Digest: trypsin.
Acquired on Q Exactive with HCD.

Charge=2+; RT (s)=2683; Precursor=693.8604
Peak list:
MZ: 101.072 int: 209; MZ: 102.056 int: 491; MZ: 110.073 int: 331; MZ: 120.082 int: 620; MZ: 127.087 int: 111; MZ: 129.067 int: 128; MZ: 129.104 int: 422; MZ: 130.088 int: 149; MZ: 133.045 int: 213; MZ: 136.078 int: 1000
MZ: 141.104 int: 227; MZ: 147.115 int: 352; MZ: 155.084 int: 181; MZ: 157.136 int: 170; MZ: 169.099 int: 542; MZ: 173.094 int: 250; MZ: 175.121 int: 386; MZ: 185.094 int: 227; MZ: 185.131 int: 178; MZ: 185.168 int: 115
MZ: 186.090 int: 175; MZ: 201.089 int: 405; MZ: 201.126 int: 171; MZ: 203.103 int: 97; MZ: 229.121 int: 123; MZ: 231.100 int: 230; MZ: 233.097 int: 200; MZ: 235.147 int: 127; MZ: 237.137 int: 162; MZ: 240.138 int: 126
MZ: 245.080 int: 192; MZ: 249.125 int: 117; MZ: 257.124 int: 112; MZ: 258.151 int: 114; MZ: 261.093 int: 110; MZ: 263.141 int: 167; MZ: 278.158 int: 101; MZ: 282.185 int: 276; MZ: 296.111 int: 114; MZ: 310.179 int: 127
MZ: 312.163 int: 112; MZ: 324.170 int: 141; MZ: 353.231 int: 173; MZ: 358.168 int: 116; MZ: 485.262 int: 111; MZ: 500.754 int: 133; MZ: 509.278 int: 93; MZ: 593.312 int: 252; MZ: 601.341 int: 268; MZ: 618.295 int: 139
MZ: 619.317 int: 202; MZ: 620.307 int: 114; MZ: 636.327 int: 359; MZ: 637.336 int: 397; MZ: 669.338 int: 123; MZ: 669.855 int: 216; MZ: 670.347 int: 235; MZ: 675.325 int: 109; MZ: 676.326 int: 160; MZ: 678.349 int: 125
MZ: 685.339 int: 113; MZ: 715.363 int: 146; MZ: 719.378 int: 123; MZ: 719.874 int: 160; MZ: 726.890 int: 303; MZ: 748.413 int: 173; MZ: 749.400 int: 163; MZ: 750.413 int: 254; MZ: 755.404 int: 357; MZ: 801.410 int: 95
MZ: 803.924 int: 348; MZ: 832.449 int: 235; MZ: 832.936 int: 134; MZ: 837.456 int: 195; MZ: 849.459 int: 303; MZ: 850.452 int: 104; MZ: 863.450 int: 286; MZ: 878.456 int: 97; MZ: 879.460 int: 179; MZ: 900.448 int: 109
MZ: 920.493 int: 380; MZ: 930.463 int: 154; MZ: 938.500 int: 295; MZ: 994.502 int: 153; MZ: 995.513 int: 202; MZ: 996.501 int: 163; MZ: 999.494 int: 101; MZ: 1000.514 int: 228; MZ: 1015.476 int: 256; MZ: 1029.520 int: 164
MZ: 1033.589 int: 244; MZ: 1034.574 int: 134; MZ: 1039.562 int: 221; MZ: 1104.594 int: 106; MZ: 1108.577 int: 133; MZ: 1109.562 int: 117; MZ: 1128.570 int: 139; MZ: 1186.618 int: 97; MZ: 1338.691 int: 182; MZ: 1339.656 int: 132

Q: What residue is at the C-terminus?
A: Lysine (K).

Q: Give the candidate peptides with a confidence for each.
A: AEFTTSLTNFQK
Certainty: secure, 99%

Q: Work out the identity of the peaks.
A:
- y1, 147.115
- y5, 637.336
- y6, 750.413
- y7, 837.456
- y8, 938.500
- y9, 1039.562
- y10, 1186.618
- b2, 201.089
- y1-18, 129.104
- y1-17, 130.088
- y2-17, 258.151
- y5-18, 619.317
- y5-17, 620.307
- y8-18, 920.493
- a2, 173.094
- precursor-17(2+), 685.339
- Imm-Q, 101.072
- Imm-E, 102.056
- Imm-F, 120.082